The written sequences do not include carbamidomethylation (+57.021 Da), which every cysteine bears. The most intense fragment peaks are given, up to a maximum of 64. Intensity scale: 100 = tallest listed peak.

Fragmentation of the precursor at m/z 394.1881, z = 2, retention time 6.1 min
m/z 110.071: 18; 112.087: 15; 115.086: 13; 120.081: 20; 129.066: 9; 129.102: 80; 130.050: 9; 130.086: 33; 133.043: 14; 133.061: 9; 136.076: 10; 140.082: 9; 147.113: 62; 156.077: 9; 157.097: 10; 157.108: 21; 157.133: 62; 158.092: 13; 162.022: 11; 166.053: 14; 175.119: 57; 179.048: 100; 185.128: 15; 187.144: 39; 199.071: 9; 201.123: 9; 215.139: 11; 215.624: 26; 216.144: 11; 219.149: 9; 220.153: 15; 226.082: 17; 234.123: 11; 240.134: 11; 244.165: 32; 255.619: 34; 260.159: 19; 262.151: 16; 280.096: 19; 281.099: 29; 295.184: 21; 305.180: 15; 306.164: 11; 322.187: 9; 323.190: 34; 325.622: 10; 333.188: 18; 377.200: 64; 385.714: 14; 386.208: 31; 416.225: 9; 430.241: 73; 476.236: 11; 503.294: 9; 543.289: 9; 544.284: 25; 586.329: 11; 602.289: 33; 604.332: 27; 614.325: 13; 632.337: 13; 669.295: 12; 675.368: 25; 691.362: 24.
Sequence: ENNPASR
Estimated confidence: 98%
Mods: none; Formula: C30H50N12O13; Theoretical neutral mass: 786.3620 Da; Cleavages seen: 5 of 6; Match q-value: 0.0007; Organism: Bos taurus
Marked peaks:
- imm. R-NH3, 112.087
- y1-H2O, 157.108
- y1-NH3, 158.092
- y1, 175.119
- y4^2, 215.624
- b2-H2O, 226.082
- y2, 262.151
- y3, 333.188
- y4, 430.241
- y5, 544.284

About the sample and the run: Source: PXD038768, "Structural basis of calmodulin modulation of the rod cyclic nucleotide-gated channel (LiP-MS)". The sample comes from Bos taurus. The sample: material: rod outer segment membranes. Proteolytic enzyme: trypsin. Recorded with HCD fragmentation (instrument: Orbitrap Exploris 480).